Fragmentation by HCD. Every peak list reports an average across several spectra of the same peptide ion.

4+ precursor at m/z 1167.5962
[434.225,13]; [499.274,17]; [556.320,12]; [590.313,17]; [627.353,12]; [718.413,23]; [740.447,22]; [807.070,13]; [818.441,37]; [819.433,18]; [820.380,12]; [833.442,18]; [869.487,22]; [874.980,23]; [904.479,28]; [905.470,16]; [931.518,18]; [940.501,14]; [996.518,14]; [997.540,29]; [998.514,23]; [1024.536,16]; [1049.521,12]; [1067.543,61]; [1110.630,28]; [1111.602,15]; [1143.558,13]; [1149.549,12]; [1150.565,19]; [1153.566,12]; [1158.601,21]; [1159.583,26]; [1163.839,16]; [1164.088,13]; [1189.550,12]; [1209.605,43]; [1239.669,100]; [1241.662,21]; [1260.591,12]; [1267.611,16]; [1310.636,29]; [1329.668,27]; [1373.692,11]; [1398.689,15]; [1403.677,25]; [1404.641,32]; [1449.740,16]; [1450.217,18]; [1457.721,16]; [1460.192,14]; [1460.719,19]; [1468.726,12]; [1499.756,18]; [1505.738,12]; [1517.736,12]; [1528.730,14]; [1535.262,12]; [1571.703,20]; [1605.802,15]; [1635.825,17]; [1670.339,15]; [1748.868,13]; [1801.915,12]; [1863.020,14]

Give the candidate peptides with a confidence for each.
1. TRGQIAIEAGLEPLADLLWSDPSHTPEVAAAQYVYADKGVADTK (0.99)

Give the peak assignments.
434.225 y4+, 499.274 b10++, 556.320 b5+, 590.313 y6+, 627.353 b6+, 718.413 y7+, 740.447 b7+, 818.441 b16++, 833.442 y8+, 869.487 b8+, 874.980 b17++, 904.479 y9+, 905.470 y9+ 13C, 931.518 b18++, 940.501 b9+, 997.540 b10+, 998.514 y19++, 1024.536 b19++, 1049.521 y10-H2O+, 1067.543 y10+, 1110.630 b11+, 1143.558 y32+++, 1149.549 y11-NH3+, 1209.605 y23++, 1239.669 b12+, 1310.636 y25++, 1329.668 y12+, 1403.677 y26++, 1449.740 b27++, 1450.217 b27++ 13C, 1457.721 y13+, 1460.192 y27++, 1528.730 y14+, 1605.802 b31++, 1635.825 b16+

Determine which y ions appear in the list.
y4, y6, y7, y8, y9, y10, y12, y13, y14, y19, y23, y25, y26, y27 and y32.

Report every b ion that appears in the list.
b5, b6, b7, b8, b9, b10, b11, b12, b16, b17, b18, b19, b27 and b31.

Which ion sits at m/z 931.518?
Peak at m/z 931.518, assigned b18++: the first 18 residues (TRGQIAIEAGLEPLADLL), charge 2+.

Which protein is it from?
Protein YhgF (yhgF, P46837), residues 113 to 156.